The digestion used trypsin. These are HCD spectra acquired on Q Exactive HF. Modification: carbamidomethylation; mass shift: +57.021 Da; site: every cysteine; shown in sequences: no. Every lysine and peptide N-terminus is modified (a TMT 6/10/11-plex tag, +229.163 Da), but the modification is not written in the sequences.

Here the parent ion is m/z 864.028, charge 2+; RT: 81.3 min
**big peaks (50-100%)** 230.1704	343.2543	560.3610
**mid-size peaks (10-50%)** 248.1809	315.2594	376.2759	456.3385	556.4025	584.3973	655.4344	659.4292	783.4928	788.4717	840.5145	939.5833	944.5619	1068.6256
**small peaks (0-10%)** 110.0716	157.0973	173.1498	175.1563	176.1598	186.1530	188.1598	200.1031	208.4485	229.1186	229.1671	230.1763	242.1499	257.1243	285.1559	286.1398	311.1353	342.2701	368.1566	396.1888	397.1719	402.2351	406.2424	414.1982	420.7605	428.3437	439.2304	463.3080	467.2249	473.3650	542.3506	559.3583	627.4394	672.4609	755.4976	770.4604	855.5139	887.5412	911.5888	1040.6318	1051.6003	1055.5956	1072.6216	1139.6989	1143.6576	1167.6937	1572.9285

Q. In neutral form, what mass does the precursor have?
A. Take the m/z, subtract 1.00728, multiply what remains by 2, and you get 1726.041 Da.

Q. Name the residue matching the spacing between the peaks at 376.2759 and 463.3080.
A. The match is serine (S): gap 87.0321, residue mass 87.0320.

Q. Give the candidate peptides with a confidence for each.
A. LLQAQGVEVPSK [99%]

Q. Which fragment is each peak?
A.
157.10: internal GV
200.10: internal QA
229.12: internal VE
230.17: intact tag
242.15: internal LQ
257.12: internal AQG
285.16: internal QGV
286.14: internal GVE
315.26: a1+
343.25: b1+
376.28: y1+
414.20: internal QGVE
428.34: a2+
456.34: b2+
463.31: y2+
542.35: y3-H2O+
556.40: a3+
560.36: y3+
584.40: b3+
627.44: a4+
655.43: b4+
659.43: y4+
755.50: a5+
770.46: y5-H2O+
783.49: b5+
788.47: y5+
840.51: b6+
855.51: precursor-NH3++
887.54: y6+
911.59: a7+
939.58: b7+
944.56: y7+
1040.63: a8+
1051.60: b8-NH3+
1055.60: y8-NH3+
1068.63: b8+
1072.62: y8+
1139.70: a9+
1143.66: y9+
1167.69: b9+

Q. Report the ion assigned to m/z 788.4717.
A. The annotation at m/z 788.4717 is y5+, which stands for the last 5 residues (EVPSK), charge 1+.

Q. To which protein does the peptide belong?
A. Eukaryotic translation initiation factor 5B (EIF5B, O60841), residues 425 to 436.

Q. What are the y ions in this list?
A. y1, y2, y3, y4, y5, y6, y7, y8 and y9.